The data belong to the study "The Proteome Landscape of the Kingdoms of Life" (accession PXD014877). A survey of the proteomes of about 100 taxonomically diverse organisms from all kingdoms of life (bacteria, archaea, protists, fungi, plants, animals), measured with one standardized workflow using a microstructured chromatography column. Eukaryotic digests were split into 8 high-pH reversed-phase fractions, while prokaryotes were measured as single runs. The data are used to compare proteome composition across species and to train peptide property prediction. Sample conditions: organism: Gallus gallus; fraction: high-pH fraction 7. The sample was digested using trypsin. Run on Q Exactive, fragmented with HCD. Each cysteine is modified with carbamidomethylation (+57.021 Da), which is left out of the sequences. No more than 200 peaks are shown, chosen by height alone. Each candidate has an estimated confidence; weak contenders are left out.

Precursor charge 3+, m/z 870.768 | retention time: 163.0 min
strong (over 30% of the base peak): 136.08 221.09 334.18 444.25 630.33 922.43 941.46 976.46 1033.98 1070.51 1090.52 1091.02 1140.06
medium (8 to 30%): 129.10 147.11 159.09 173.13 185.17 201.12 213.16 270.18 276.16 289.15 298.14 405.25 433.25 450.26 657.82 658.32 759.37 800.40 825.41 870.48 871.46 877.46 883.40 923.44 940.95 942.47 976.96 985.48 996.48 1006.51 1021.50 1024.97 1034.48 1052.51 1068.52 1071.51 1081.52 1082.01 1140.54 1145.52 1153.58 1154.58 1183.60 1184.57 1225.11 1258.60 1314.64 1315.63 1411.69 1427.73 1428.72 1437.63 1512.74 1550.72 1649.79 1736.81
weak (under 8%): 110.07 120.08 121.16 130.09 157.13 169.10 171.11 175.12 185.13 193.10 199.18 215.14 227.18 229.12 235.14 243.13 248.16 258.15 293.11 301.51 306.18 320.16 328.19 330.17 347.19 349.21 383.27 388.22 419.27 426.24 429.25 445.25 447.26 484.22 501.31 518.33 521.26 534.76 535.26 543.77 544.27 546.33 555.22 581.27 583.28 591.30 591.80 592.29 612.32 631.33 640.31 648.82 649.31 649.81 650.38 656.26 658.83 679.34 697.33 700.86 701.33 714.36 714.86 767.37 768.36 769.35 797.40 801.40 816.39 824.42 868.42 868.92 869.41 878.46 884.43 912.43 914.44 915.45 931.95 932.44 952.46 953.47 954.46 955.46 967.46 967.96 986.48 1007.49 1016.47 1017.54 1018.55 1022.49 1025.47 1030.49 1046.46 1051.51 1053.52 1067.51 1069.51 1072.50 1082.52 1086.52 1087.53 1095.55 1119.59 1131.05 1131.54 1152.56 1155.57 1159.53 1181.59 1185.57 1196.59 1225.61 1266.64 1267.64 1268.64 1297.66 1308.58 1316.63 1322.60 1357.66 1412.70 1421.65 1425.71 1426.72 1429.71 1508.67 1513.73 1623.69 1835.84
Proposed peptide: ALSEHYVNATLDLIEGSM[+15.9949]TVTTTK
Est. probability: 99%
Not ruled out: none
Mods: oxidation on M18; Formula: C112H184N28O41S; Monoisotopic mass: 2609.2894 Da; Backbone bonds with an ion: 18 of 23; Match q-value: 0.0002; Measured neutral mass: 2609.282 Da; Residues the ladder does not order: A1-L2, S3-Y6, T19-V20
What each peak is:
147.11	y1
248.16	y2
349.21	y3
450.26	y4
650.38	y6
797.40	y7
884.43	y8
941.46	y9
1070.51	y10
1183.60	y11
592.29	y11^2
1411.69	y13
185.13	b2
701.33	b6
800.40	b7
914.44	b8
985.48	b9
1086.52	b10
543.77	b10^2
1314.64	b12
657.82	b12^2
1427.73	b13
714.36	b13^2
129.10	y1-18
130.09	y1-17
877.46	y9-64
1006.51	y10-64
1052.51	y10-18
1119.59	y11-64
967.46	b9-18
1068.52	b10-18
534.76	b10-18^2
535.26	b10-17^2
1181.59	b11-18
591.30	b11-18^2
648.82	b12-18^2
649.31	b12-17^2
1022.49	b19-18^2
157.13	a2
330.17	LSE internal
110.07	immonium H
136.08	immonium Y
544.27	b10^2+i
591.80	b11-18^2+i
649.81	b12-17^2+i
658.32	b12^2+i
658.83	b12^2+2i
801.40	b7+i
915.45	b8+i
942.47	y9+i
986.48	b9+i
1053.52	y10-18+i
1069.51	b10-18+i
1071.51	y10+i
1087.53	b10+i
1412.70	y13+i
Further peaks fit a co-eluting peptide: YGIVLDAGSSHTNLYVYEWPAEK/3 at m/z 871.43, with b2 221.09, y2 276.16, b3 334.18, y3 347.19, b4 433.25, y4 444.25, b5 546.33, y5 630.33, y6 759.37, y7 922.43, y8 1021.50, y9 1184.57, y10 1297.66, b13 1315.63, b14 1428.72, y12 1512.74